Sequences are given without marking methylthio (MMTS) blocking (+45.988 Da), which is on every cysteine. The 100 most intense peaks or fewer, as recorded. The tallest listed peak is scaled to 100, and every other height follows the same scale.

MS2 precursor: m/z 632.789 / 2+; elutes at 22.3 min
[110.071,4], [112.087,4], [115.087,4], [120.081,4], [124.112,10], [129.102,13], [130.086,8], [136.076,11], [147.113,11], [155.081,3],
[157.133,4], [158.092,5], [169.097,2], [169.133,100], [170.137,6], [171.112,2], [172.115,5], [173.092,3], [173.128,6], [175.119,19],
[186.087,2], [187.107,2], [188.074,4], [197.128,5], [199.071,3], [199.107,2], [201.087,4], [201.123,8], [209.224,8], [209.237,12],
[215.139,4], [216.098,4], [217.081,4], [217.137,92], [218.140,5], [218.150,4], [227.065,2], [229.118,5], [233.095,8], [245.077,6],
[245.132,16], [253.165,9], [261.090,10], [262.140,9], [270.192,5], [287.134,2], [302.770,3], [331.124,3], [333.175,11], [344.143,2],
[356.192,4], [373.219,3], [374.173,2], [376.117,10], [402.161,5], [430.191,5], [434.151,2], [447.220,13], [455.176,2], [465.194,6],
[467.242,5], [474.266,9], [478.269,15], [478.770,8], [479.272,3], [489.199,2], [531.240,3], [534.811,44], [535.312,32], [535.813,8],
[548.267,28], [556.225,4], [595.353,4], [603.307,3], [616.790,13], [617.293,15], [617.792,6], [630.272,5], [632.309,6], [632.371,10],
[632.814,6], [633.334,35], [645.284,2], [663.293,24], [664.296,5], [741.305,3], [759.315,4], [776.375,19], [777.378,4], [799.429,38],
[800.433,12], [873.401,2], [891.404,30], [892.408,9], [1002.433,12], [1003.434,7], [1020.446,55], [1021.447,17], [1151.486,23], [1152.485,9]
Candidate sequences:
  IMEDLDTNADK	0.99
PTMs: none
Monoisotopic mass: 1263.5653 Da
Explained intensity: 48%
Protein's organism: Homo sapiens
Fragment assignments: 147.113 (y1); 262.140 (y2); 333.175 (y3); 447.220 (y4); 548.267 (y5); 663.293 (y6); 776.375 (y7); 891.404 (y8); 1020.446 (y9); 1151.486 (y10); 245.132 (b2); 374.173 (b3); 489.199 (b4); 129.102 (y1-H2O); 130.086 (y1-NH3); 430.191 (y4-NH3); 531.240 (y5-NH3); 645.284 (y6-H2O); 873.401 (y8-H2O); 1002.433 (y9-H2O); 217.137 (a2); 158.092 (internal-NA-CO); 186.087 (internal-NA); 199.071 (internal-DT-H2O); 201.123 (internal-DL-CO); 216.098 (internal-TN); 217.081 (internal-DT); 227.065 (internal-ED-H2O); 229.118 (internal-DL); 233.095 (internal-ME-CO); 245.077 (internal-ED); 261.090 (internal-ME); 287.134 (internal-TNA); 331.124 (internal-DTN); 344.143 (internal-DLD); 376.117 (internal-MED); 402.161 (internal-DTNA); 218.140 (a2 isotope); 664.296 (y6 isotope); 777.378 (y7 isotope); 892.408 (y8 isotope); 1003.434 (y9-H2O isotope); 1021.447 (y9 isotope); 1152.485 (y10 isotope)

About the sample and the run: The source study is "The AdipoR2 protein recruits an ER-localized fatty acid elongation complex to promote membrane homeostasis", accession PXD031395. Organisms in this study: Caenorhabditis elegans and Homo sapiens. Conditions of this sample: strain: HEK293; material: cells; extract: anti-HA immunoprecipitate; method: Q Exactive HF, HCD. For digestion, trypsin was used. Fragmentation = HCD.